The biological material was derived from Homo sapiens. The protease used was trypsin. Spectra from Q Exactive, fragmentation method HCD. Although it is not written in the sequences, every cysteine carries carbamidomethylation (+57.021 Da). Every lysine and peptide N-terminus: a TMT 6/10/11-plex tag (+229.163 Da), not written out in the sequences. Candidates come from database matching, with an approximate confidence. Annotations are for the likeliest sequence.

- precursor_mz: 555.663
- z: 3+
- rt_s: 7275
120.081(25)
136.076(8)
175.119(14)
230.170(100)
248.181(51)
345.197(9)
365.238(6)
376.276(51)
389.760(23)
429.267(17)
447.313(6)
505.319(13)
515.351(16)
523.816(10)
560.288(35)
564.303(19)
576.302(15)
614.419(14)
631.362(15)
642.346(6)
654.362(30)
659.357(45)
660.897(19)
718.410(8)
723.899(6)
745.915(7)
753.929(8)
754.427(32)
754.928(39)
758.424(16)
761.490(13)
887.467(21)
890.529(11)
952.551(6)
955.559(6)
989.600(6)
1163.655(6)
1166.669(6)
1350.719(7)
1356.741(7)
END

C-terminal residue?
That is lysine (K).

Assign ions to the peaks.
{"y1": 376.28, "y4 2+": 389.76, "y10 2+": 660.90, "b1": 345.20, "b4": 560.29, "b5": 659.36, "b6": 758.42, "b7": 887.47, "y2-NH3": 515.35, "y3-NH3": 614.42, "y4-NH3": 761.49, "y5-NH3": 890.53, "y6-NH3": 989.60, "a5": 631.36, "immonium F": 120.08, "whole tag": 230.17}

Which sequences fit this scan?
DGTGVVEFVRK
Posterior probability: 99%

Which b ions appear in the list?
b1, b4, b5, b6 and b7.

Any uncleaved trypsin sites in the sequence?
The count is 1, after R10.

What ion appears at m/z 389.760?
m/z 389.760 is assigned as y4 2+, that is, the last 4 residues (FVRK), charge 2+.

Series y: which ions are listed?
y1, y4 and y10.